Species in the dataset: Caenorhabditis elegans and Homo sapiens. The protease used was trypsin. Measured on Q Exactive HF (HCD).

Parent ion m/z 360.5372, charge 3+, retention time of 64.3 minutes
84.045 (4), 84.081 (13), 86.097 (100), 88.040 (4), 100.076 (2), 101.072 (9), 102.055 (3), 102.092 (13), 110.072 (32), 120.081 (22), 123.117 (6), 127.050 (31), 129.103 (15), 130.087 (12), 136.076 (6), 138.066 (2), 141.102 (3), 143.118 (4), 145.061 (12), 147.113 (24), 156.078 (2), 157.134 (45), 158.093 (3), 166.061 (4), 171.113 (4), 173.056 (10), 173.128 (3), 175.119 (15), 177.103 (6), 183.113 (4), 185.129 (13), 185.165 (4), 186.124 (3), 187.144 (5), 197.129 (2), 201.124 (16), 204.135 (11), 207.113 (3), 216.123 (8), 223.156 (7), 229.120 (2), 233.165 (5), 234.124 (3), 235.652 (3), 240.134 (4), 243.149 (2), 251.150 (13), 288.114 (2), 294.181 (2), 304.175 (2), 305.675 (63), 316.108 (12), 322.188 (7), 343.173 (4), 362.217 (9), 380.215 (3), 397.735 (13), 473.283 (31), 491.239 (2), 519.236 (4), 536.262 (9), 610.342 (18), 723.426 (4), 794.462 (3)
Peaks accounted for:
y1 175.119
y4 473.283
y5 610.342
y5++ 305.675
y6 723.426
y6++ 362.217
y7 794.462
y7++ 397.735
b2 173.056
y1-NH3 158.093
y3-NH3 343.173
a2 145.061
IA-CO internal 157.134
IA internal 185.129
DI-CO internal 201.124
LH-CO internal 223.156
DI internal 229.120
LH internal 251.150
ALH internal 322.188
L/I immonium 86.097
D immonium 88.040
H immonium 110.072
Shortlist:
* GDIALHLNAR - near certain
Molecular formula: C46H78N16O14
Mass error: +1.3 ppm
Matched intensity: 60%
Bonds covered: 6 of 9
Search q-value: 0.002
Peptide ends: one end was not made by the enzyme